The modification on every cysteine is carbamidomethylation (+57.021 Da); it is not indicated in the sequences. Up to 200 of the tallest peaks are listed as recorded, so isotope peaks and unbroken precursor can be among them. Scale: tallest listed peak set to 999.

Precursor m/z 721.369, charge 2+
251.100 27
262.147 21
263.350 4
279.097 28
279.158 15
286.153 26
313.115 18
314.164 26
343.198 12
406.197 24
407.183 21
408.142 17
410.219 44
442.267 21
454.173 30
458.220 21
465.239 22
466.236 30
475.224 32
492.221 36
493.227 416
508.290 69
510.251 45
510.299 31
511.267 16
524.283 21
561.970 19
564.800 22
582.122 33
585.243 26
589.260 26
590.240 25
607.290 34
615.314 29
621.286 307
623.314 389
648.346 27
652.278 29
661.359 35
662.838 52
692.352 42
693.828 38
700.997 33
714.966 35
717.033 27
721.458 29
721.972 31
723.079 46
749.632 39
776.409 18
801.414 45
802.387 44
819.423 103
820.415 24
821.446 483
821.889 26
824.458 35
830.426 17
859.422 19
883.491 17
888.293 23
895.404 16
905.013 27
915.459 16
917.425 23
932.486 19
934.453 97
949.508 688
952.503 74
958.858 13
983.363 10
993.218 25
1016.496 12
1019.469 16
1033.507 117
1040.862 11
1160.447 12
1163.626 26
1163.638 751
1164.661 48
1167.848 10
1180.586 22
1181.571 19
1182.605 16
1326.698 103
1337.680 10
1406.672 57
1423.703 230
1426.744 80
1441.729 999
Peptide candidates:
1) DYK[hydroxyisobutyryl]QVVDVFSR (confidence 90%)
Modifications: hydroxyisobutyrylation on K3 | Chemical formula: C65H100N16O21 | Calculated monoisotopic mass: 1440.7249 Da | Backbone bonds with an ion: 8 of 10 | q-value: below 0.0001 | Protein match: N-acetyltransferase 8 (Nat8, Q9JIY7) | Species: Mus musculus | Order not shown by the fragments: S10-R11
Peak labels: 251.100: a2 | 262.147: y2 | 279.097: b2 | 343.198: int. K[hydroxyisobutyryl]Q | 410.219: b6(2+) | 442.267: int. K[hydroxyisobutyryl]QV | 465.239: a3 | 475.224: b3-18 | 493.227: b3 | 508.290: y4 | 621.286: b4 | 623.314: y5 | 801.414: b6-18 | 802.387: b6-17 | 819.423: b6 | 821.446: y7 | 917.425: b7-17 | 932.486: y8-17 | 934.453: b7 | 949.508: y8 | 1016.496: b8-17 | 1033.507: b8 | 1163.638: y9 | 1180.586: b9 | 1326.698: y10 | 1441.729: prec

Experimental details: Taxon: Mus musculus. The sample: material: kidney. Proteolysis: trypsin. What were the spectra measured on? timsTOF Pro. Fragment peaks have been charge-reduced to 1+ wherever their charge could be determined.